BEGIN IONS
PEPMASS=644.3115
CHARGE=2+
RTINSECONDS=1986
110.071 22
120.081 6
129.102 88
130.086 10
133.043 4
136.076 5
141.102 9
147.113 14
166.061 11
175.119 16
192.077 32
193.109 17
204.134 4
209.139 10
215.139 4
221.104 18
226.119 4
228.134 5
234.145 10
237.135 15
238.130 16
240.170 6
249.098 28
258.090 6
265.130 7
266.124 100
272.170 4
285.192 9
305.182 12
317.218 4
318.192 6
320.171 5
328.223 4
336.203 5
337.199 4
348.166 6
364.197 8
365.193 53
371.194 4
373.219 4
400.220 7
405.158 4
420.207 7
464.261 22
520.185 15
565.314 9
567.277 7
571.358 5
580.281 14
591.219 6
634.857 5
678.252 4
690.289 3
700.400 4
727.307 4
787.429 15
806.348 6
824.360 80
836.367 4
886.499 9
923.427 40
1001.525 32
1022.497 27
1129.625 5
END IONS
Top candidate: [+57.0215]-AHVVPC[+57.0215]FDASK, probability 85%; another sequence or form, probability 15%
Modifications: carbamidomethylation on the N-terminus and carbamidomethylation on C6 | Chemical formula: C56H86N16O17S | Precursor mass error: +0.5 ppm | Bond coverage: 10 of 10 | From protein: Filamin-A (FLNA, P21333) | Position in protein: 1152-1162 | Protein's organism: Homo sapiens | Measured neutral mass: 1286.608 Da
Fragment assignments:
* 110.071 = imm(H)
* 120.081 = imm(F)
* 129.102 = y1-H2O
* 130.086 = y1-NH3
* 133.043 = imm(C(cam))
* 147.113 = y1
* 209.139 = int(HV-CO)
* 234.145 = y2
* 237.135 = int(HV)
* 238.130 = a2
* 258.090 = int(PC[+57.0215])
* 266.124 = b2
* 305.182 = y3
* 336.203 = int(HVV)
* 337.199 = a3
* 365.193 = b3
* 405.158 = int(PC[+57.0215]F)
* 420.207 = y4
* 464.261 = b4
* 520.185 = int(PC[+57.0215]FD)
* 567.277 = y5
* 580.281 = y10^2
* 591.219 = int(PC[+57.0215]FDA)
* 678.252 = int(PC[+57.0215]FDAS)
* 727.307 = y6
* 806.348 = y7-H2O
* 824.360 = y7
* 923.427 = y8
* 1022.497 = y9

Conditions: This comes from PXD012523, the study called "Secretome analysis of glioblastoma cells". The biological source of the sample is Homo sapiens. The sample: strain: LN308 glioblastoma cell line; material: conditioned medium (secretome); medium: serum-free DMEM; extract: ethanol-precipitated proteins, tryptic digest. The proteins underwent trypsin digestion. The spectra come from Q Exactive, and fragmentation was by HCD.